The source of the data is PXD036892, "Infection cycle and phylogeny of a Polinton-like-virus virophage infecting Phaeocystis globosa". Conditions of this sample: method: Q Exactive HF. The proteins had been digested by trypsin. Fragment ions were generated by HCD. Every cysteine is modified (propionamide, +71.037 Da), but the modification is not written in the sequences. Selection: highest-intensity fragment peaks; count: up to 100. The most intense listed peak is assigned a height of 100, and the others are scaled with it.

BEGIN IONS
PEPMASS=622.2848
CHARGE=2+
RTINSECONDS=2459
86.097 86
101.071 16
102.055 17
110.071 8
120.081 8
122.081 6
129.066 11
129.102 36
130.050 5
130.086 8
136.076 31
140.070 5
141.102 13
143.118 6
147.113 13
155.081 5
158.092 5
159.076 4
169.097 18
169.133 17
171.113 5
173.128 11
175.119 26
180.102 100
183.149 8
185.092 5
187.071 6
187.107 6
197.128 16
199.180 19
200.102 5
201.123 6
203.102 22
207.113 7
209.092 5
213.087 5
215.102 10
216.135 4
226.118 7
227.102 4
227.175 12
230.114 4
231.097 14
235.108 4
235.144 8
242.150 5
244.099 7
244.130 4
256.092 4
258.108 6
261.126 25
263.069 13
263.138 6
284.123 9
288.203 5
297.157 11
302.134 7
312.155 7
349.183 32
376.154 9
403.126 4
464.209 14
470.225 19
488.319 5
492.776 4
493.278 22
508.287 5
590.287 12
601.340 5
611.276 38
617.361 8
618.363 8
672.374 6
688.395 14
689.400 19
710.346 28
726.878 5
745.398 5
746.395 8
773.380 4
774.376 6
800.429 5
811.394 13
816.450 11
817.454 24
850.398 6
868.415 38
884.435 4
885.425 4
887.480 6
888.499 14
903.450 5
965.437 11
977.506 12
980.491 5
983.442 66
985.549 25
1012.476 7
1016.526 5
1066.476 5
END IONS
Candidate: LM(ox)DGTVFDSSR - firm, 99%
Modified residues: oxidation on M2 | Formula: C51H82N14O20S | Mass error: -0.0 ppm | Bonds covered: 8 of 10 | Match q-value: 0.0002 | From protein: peptidylprolyl isomerase (PANT1444_LOCUS14885, A0A7S0EZY9) | Residues: 80-90 | Measured neutral mass: 1242.555 Da | Residues whose order the peaks leave open: L1-M2
Interpreted peaks: imm L/I at 86.097, imm F at 120.081, y1-17 at 158.092, y1 at 175.119, b2-64 at 197.128, b2 at 261.126, b3-64 at 312.155, y3 at 349.183, b3 at 376.154, y4 at 464.209, b5-64 at 470.225, prec-64^2+ at 590.287, y5 at 611.276, y6 at 710.346, y7 at 811.394, y8-18 at 850.398, y8 at 868.415, y9-18 at 965.437, y9 at 983.442, y10-64 at 1066.476